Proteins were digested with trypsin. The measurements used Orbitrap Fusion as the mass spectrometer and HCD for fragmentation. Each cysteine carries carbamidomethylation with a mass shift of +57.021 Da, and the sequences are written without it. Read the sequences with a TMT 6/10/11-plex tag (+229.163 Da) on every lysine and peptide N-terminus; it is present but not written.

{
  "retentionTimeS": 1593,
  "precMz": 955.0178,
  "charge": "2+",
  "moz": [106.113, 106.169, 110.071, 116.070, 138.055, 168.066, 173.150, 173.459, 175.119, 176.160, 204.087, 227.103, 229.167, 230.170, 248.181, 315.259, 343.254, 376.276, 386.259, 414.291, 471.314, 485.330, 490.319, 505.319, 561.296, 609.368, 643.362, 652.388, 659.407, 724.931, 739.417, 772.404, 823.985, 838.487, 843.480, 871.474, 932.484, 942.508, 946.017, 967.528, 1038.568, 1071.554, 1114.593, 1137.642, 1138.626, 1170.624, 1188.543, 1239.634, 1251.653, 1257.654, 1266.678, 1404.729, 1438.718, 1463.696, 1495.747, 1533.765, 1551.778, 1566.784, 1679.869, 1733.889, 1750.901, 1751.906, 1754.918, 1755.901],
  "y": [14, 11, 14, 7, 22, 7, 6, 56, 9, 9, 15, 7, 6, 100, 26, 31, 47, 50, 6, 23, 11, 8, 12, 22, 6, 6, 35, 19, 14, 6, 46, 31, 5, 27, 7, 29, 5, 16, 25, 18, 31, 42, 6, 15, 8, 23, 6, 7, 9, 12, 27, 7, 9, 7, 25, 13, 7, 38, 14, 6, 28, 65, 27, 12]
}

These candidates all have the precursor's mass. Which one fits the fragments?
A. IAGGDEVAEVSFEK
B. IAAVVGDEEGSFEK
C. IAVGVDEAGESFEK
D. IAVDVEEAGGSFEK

Select A (IAGGDEVAEVSFEK).

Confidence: confident
What each peak is: {"intact tag": 230.17, "a1": 315.26, "b1": 343.25, "y1": 376.28, "b2": 414.29, "b3": 471.31, "y2": 505.32, "b5": 643.36, "y3": 652.39, "y4": 739.42, "b6": 772.40, "y5": 838.49, "a7": 843.48, "b7": 871.47, "b8": 942.51, "parent-H2O++": 946.02, "y6": 967.53, "y7": 1038.57, "b9": 1071.55, "y8": 1137.64, "b10": 1170.62, "b11-H2O": 1239.63, "b11": 1257.65, "y9": 1266.68, "b12": 1404.73, "y11": 1438.72, "y12": 1495.75, "b13": 1533.77, "y13": 1566.78}